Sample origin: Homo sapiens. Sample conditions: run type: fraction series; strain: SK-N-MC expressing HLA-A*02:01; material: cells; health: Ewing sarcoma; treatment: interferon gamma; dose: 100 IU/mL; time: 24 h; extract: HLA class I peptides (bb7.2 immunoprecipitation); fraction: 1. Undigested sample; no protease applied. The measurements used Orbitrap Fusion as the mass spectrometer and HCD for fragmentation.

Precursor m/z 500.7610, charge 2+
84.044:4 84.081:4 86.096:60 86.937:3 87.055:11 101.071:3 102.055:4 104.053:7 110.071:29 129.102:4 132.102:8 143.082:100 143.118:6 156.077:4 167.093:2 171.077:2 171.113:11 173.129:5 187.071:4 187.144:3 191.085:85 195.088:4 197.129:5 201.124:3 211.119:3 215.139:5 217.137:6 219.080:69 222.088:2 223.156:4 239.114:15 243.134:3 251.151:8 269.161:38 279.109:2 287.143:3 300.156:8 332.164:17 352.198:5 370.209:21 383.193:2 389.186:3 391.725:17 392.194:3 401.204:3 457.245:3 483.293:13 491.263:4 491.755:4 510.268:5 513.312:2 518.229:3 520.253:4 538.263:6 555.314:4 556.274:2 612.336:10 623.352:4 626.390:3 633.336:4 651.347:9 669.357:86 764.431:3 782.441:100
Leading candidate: SMLGEITHL
ID confidence: confident, 99%
Chemical formula: C43H73N11O14S; Monoisotopic mass: 999.5059 Da; Mass error: +1.5 ppm; Bonds covered: 8 of 8; Neutral mass: 999.507 Da
What each peak is: 84.044: immonium E-H2O | 86.096: immonium L/I | 102.055: immonium E | 104.053: immonium M | 110.071: immonium H | 132.102: y1 | 143.118: int LG-CO | 171.113: int LG | 187.071: int GE | 187.144: int IT-CO | 191.085: a2 | 197.129: int IT-H2O | 211.119: int TH-CO | 215.139: int IT | 219.080: b2 | 239.114: int TH | 243.134: int EI | 251.151: y2-H2O | 269.161: y2 | 300.156: int LGE | 332.164: b3 | 352.198: y3-H2O | 370.209: y3 | 389.186: b4 | 391.725: y7²⁺ | 401.204: int GEIT | 457.245: y8²⁺ | 483.293: y4 | 491.755: precursor-H2O²⁺ | 518.229: b5 | 612.336: y5 | 651.347: y6-H2O | 669.357: y6 | 764.431: y7-H2O | 782.441: y7